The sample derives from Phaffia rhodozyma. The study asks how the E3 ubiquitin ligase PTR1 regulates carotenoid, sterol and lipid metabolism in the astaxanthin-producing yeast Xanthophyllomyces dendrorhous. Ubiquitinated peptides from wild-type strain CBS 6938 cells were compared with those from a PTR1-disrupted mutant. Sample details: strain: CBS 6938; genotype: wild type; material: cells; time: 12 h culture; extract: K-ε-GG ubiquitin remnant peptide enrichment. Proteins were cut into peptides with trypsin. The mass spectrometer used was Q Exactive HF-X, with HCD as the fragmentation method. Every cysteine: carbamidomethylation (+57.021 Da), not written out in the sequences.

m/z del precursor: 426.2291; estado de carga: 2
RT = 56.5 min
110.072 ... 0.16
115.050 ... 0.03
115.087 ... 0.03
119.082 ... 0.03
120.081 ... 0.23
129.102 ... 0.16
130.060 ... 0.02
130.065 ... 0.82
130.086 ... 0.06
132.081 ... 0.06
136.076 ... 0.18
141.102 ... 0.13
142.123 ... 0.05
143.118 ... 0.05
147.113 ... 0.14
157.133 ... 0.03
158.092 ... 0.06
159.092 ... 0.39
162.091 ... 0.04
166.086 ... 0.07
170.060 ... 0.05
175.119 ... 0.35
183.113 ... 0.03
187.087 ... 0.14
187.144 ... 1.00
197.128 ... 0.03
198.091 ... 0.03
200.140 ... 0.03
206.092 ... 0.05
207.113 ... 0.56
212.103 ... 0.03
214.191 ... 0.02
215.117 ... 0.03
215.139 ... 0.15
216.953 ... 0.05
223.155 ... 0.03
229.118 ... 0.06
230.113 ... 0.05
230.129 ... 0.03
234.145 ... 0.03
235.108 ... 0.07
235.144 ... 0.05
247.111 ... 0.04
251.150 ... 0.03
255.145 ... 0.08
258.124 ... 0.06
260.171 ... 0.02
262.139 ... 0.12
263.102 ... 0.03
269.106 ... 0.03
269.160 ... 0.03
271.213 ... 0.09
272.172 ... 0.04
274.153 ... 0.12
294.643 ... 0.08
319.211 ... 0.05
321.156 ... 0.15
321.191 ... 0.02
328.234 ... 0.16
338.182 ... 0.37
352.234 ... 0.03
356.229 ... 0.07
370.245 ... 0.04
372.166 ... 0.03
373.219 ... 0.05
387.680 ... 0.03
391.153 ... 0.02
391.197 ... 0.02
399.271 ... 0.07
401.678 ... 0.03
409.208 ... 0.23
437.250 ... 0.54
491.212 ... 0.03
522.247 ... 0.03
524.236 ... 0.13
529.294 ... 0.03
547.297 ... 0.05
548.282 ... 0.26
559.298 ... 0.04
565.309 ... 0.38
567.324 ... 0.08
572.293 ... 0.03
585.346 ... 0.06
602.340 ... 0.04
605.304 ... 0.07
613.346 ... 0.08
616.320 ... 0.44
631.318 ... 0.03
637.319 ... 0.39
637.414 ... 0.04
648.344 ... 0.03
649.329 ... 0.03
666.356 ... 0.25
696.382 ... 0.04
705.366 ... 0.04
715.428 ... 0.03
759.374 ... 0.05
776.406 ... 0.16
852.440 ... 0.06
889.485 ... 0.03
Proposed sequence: TIIDFDK
Probability correct: 99%
Elemental formula: C39H62N8O13
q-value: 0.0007
Protein match: Multidrug resistance-associated abc transporter (A0A0F7SSN3)
Residues whose order the peaks leave open: T1-I2
Identified fragments:
m/z 120.081: Imm-F
m/z 129.102: y1-H2O
m/z 130.086: y1-NH3
m/z 147.113: y1
m/z 187.144: a2
m/z 197.128: b2-H2O
m/z 215.139: b2
m/z 262.139: y2
m/z 391.197: y3-H2O
m/z 409.208: y3
m/z 491.212: IDFD internal
m/z 524.236: y4
m/z 637.319: y5